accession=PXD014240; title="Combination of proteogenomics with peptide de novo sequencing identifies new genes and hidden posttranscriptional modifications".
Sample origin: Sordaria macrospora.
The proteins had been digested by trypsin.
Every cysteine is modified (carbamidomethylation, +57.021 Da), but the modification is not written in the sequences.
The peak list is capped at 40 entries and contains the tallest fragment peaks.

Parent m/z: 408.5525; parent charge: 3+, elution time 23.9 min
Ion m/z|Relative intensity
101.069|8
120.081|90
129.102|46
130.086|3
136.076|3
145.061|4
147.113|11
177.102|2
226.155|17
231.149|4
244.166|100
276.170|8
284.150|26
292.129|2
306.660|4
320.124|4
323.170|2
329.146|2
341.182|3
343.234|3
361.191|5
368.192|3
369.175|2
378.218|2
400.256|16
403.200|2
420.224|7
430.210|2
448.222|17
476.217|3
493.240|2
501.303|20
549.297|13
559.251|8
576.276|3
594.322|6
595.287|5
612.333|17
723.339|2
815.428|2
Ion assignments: 120.081: imm(F), 129.102: y1-H2O, 130.086: y1-NH3, 147.113: y1, 226.155: y2-H2O, 244.166: y2, 276.170: b2, 320.124: int N(deam)GF, 343.234: y3, 400.256: y4, 420.224: a4, 430.210: b4-H2O, 448.222: b4, 501.303: y5, 595.287: b5, 612.333: y6-NH3, 723.339: b6
Rank 1: FKN(deam)GFQTGVPK
How sure: strong, 95%
Modifications: deamidation on N3 | Elemental formula: C57H86N14O16 | Theoretical neutral mass: 1222.6346 Da | Cleavages seen: 8 of 10 | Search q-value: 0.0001 | From protein: Ribosomal protein L37 (SMACR_05410, A0A8S8ZMG4) | Taxon: Sordaria macrospora